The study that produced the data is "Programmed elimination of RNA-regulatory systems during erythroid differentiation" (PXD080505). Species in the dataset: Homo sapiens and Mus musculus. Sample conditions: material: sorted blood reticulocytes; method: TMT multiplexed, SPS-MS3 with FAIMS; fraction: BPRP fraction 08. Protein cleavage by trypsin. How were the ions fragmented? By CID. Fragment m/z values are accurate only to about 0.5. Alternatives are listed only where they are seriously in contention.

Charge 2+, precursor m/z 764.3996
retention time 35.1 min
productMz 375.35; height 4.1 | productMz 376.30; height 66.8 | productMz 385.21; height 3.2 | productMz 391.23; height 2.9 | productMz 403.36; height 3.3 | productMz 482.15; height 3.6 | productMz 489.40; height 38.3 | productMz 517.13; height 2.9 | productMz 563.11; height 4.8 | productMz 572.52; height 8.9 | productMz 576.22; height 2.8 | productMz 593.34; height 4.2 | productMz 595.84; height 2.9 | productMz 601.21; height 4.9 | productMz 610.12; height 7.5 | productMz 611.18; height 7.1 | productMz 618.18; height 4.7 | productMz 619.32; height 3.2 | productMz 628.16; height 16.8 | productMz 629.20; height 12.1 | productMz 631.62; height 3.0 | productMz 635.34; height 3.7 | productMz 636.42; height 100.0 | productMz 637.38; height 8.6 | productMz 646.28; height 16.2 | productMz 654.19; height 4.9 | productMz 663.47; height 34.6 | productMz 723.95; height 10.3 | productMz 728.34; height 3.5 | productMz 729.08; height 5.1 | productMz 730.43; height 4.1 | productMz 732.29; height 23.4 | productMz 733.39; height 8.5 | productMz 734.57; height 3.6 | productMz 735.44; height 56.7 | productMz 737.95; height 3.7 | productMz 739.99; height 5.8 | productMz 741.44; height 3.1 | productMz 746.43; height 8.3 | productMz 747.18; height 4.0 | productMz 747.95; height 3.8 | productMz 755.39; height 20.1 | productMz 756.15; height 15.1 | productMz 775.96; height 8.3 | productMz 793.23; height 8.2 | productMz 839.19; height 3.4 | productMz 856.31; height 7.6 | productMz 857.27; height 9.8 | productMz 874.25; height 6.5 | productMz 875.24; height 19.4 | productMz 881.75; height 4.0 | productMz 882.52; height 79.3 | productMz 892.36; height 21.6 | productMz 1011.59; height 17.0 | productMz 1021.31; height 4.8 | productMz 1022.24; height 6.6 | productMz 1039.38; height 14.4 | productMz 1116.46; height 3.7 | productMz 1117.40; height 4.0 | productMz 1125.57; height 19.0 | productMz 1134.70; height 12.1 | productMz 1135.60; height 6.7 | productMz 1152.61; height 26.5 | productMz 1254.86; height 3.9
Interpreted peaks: 376.30 y1 | 385.21 b4-H2O | 489.40 y2 | 517.13 b5 | 628.16 y8++ or b6-H2O | 636.42 y3 | 637.38 y3 isotope | 646.28 b6 | 663.47 y9++ | 735.44 y4 | 755.39 precursor-H2O++ | 793.23 b7 | 882.52 y5 | 892.36 b8 | 1011.59 y6 | 1039.38 b9 | 1125.57 y7 | 1152.61 b10
Rank 1: TTAENEFVM[Oxidation]LK[TMT6plex], probability 99%
Modified residues: oxidation on M9 and a TMT 6/10/11-plex tag on K11
Chemical formula: C64[13C]4H111N14[15N]O22S
Calculated monoisotopic mass: 1526.7853 Da
Precursor neutral mass: 1526.785 Da
Residues the ladder does not order: A3-E4